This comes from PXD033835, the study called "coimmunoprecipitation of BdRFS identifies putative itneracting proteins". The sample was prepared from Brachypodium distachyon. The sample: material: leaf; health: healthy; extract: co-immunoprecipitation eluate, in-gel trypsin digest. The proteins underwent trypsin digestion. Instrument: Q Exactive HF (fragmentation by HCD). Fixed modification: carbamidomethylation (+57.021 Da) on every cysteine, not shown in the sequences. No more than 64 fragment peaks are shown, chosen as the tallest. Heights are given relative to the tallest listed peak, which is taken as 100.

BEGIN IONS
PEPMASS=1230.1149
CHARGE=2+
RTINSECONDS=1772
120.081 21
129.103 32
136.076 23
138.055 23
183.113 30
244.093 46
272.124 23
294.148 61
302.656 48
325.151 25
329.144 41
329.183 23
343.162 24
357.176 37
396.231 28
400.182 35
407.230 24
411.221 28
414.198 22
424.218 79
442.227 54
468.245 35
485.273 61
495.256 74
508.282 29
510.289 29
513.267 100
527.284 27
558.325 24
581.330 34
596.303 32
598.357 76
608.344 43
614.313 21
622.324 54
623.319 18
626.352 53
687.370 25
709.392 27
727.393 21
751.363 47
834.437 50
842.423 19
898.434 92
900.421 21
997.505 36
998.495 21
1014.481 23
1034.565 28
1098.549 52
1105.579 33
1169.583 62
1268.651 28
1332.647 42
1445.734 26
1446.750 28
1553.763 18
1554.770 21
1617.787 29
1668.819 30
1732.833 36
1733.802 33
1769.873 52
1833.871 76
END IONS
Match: LGVGDAITN(deam)GDLYATVFENTLM(ox)K [very high]
Modified residues: deamidation on N9 and oxidation on M22
Precursor mass error: +8.7 ppm
Bonds covered: 16 of 22
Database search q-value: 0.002
Protein match: V-type proton ATPase catalytic subunit A (LOC100842214, I1GVU2)
Species: Brachypodium distachyon
Measured neutral mass: 2458.215 Da
Residues whose order the peaks leave open: L1-D5, G10-D11, M22-K23
Ion assignments: 120.081 (immonium F); 129.103 (y1-H2O); 136.076 (immonium Y); 244.093 (internal-EN); 272.124 (internal-VGD); 294.148 (y2); 329.144 (internal-GVGD); 329.183 (internal-NTL); 343.162 (internal-VGDA); 357.176 (internal-GDAI); 407.230 (y3); 424.218 (b5-H2O); 442.227 (b5); 485.273 (a6); 495.256 (b6-H2O); 508.282 (y4); 513.267 (b6); 558.325 (y5-CH4SO); 598.357 (a7); 608.344 (b7-H2O); 622.324 (y5); 626.352 (b7); 687.370 (y6-CH4SO); 709.392 (b8-H2O); 727.393 (b8); 751.363 (y6); 834.437 (y7-CH4SO); 842.423 (b9); 898.434 (y7); 997.505 (y8); 1014.481 (b11); 1098.549 (y9); 1169.583 (y10); 1268.651 (y11-CH4SO); 1332.647 (y11); 1445.734 (y12); 1617.787 (y14); 1668.819 (y15-CH4SO); 1732.833 (y15); 1833.871 (y16)